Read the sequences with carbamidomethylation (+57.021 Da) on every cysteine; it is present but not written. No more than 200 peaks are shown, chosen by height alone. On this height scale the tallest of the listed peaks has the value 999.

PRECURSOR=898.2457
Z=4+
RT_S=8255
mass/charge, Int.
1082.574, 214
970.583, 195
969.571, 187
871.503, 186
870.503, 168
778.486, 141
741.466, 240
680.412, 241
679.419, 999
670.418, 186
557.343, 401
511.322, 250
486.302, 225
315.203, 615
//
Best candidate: DKAPAVMALGGALTVDPGPLPEVELVEAAVPAPVPAK (confidence 60%)
Precursor neutral mass: 3588.954 Da
Fragment matches:
- 315.203: y3
- 511.322: y5
- 679.419: y7
- 778.486: y8
- 1082.574: b12

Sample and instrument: The sample was taken from Paracoccus denitrificans PD1222. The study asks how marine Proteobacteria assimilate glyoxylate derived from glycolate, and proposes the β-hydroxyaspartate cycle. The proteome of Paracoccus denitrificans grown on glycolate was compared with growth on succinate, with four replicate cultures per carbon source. Peptides were generated by digestion with trypsin. Which instrument? Q Exactive.